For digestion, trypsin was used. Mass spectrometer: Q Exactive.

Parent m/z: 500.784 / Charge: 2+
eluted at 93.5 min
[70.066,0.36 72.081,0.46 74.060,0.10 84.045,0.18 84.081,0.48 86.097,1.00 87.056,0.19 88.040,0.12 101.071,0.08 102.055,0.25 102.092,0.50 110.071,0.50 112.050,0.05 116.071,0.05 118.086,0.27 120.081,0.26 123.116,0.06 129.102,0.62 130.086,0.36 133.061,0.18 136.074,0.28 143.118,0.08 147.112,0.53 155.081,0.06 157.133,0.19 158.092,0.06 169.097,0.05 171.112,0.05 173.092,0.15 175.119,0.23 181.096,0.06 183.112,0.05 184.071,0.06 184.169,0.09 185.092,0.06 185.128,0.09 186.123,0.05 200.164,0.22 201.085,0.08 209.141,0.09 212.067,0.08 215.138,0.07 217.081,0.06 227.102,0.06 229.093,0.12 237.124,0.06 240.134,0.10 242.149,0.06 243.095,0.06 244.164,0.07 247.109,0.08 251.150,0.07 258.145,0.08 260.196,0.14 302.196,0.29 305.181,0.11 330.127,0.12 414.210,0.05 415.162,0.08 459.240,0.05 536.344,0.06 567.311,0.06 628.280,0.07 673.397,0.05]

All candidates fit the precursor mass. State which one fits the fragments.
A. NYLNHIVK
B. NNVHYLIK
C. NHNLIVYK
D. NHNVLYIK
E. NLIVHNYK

Answer B: NNVHYLIK. The number of matched b and y ions is 1 for A, 6 for B, 1 for C, 3 for D and 1 for E.

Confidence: 0.99
Annotation: y(1) +K at 147.112; y(2) +I at 260.196; y(4) +YL at 536.344; y(5) +H at 673.397; b(2) +NN at 229.093; b(5) +VHY at 628.280; y(1)-H2O at 129.102; y(1)-NH3 at 130.086; b(2)-NH3 at 212.067; a(1) at 87.056; internal HYL at 414.210; V immonium at 72.081; K-NH3 immonium at 84.081; L/I immonium at 86.097; H immonium at 110.071; Y immonium at 136.074